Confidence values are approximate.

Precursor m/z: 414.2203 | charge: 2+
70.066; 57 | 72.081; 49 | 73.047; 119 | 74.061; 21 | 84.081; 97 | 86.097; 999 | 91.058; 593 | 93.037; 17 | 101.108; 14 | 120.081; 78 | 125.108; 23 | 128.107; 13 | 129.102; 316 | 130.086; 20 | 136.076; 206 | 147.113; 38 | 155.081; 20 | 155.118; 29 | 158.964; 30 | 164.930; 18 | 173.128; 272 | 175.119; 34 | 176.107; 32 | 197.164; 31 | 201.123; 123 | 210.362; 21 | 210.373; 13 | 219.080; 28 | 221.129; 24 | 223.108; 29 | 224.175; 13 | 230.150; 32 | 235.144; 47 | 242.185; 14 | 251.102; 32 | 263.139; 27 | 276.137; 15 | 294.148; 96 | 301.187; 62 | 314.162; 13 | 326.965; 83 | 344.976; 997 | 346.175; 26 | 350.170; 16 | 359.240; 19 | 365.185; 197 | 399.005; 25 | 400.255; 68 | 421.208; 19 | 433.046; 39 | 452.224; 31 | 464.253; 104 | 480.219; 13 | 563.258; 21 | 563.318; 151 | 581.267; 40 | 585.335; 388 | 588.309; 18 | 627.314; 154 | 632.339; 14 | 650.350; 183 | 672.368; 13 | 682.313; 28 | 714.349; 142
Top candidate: LSYVAM[Oxidation]K
Estimated confidence: 99%
Chemical formula: C37H62N8O11S
Theoretical neutral mass: 826.4259 Da
Error: +0.2 ppm
Bond coverage: 6 of 6
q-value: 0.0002
Neutral mass: 826.426 Da
Peak assignments:
72.08: V immonium
84.08: K-NH3 immonium
86.10: L/I immonium
101.11: K immonium
129.10: y1-H2O+
130.09: y1-NH3+
136.08: Y immonium
147.11: y1+
173.13: a2+
201.12: b2+
230.15: y2-CH4SO+
276.14: y2-H2O+
294.15: y2+
301.19: y3-CH4SO+
314.16: y5++
346.18: b3-H2O+
350.17: SYV internal
365.19: y3+
400.26: y4-CH4SO+
421.21: SYVA internal
464.25: y4+
563.32: y5-CH4SO+
627.31: y5+
650.35: y6-CH4SO+
714.35: y6+

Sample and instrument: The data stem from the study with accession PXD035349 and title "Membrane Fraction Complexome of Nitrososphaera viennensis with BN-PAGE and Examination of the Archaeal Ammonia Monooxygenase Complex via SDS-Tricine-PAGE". The origin of the sample is Nitrososphaera viennensis EN76. Recorded for this sample: strain: EN76; material: membrane fraction; medium: freshwater medium with ammonium chloride and pyruvate; setting: continuous bioreactor culture; extract: n-dodecyl-beta-D-maltoside solubilised membrane proteins, gel bands. The proteins underwent trypsin digestion. Mass spectrometer used: Q Exactive HF. Note that fragments of known charge are reported as if singly charged.